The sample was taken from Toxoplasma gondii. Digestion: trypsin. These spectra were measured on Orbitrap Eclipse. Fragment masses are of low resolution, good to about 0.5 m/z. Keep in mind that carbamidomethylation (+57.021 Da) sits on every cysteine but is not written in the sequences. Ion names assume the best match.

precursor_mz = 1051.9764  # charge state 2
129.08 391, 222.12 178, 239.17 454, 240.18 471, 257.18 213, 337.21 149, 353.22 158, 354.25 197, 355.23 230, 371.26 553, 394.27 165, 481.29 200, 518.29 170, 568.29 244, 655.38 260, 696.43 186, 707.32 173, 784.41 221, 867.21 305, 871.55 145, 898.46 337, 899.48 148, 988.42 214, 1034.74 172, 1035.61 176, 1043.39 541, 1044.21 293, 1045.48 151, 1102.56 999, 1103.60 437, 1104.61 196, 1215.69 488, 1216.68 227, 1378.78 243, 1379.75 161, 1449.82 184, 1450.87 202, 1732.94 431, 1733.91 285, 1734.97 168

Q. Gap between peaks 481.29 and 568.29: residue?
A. Difference 87.00, in line with serine (S) (residue mass 87.03).

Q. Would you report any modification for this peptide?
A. No modification to report.

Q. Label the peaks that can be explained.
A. 239.17 is b2-H2O+ | 240.18 is b2-NH3+ | 257.18 is b2+ | 353.22 is b3-H2O+ | 354.25 is b3-NH3+ | 371.26 is b3+ | 394.27 is y3+ | 481.29 is y4+ | 568.29 is y5+ | 655.38 is y6+ | 707.32 is b7-H2O+ | 784.41 is y7+ | 867.21 is y16++ | 871.55 is b8-NH3+ | 898.46 is y8+ | 899.48 is y8+ isotope | 988.42 is y18++ | 1043.39 is prec-H2O++ | 1045.48 is y9+ | 1102.56 is y10+ | 1103.60 is y10+ isotope | 1215.69 is y11+ | 1216.68 is y11+ isotope | 1378.78 is y12+ | 1379.75 is y12+ isotope | 1449.82 is y13+ | 1450.87 is y13+ isotope | 1732.94 is y16+ | 1733.91 is y16+ isotope

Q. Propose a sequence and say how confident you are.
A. QKNPGEAYIGFNESSSCSK (near certain)

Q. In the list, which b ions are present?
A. b2 and b3.

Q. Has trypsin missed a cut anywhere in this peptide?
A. Total missed: 1 (after K2).

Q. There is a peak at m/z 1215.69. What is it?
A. mz=1215.69; ion=y11+; description=the last 11 residues (IGFNESSSCSK), charge 1+